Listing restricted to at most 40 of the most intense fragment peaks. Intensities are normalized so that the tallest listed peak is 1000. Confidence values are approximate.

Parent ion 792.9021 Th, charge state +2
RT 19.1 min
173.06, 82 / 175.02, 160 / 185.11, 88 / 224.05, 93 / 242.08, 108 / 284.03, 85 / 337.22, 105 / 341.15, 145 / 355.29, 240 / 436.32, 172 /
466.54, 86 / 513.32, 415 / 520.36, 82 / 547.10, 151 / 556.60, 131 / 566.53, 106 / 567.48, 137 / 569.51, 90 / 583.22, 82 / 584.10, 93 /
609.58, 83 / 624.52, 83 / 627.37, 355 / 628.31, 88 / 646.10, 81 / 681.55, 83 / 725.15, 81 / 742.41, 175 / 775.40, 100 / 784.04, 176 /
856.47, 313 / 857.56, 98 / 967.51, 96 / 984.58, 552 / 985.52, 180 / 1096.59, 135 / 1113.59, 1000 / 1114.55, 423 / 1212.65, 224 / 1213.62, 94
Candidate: IGTTVEQNDNPQIR (0.99)
Theoretical neutral mass: 1583.7903 Da; Matched intensity: 67%; Protein: Large ribosomal subunit protein uL30 (rpmD, B8I7Z7); Taxon: Ruminiclostridium cellulolyticum; Precursor neutral mass: 1583.790 Da
Peaks accounted for: 175.02 [y1], 513.32 [y4], 627.37 [y5], 742.41 [y6], 856.47 [y7], 984.58 [y8], 1113.59 [y9], 1212.65 [y10], 967.51 [y8-17], 1096.59 [y9-17], 355.29 [b4-18], 784.04 [precursor-18^2], 628.31 [y5+i], 857.56 [y7+i], 985.52 [y8+i], 1114.55 [y9+i], 1213.62 [y10+i]

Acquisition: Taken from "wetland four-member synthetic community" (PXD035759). Experimental condition: organism: Ruminiclostridium cellulolyticum + Desulfovibrio vulgaris + Methanospirillum hungatei + Methanosaeta concilii; strain: H10 + Hildenborough + JF-1 + GP6; material: cells (quad-culture cell pellet); medium: modified VM medium with 10 g/L cellulose. The proteins underwent trypsin digestion. Recorded with HCD fragmentation (instrument: LTQ Orbitrap Elite). Fragments were measured at unit resolution, so match them within 0.5 m/z.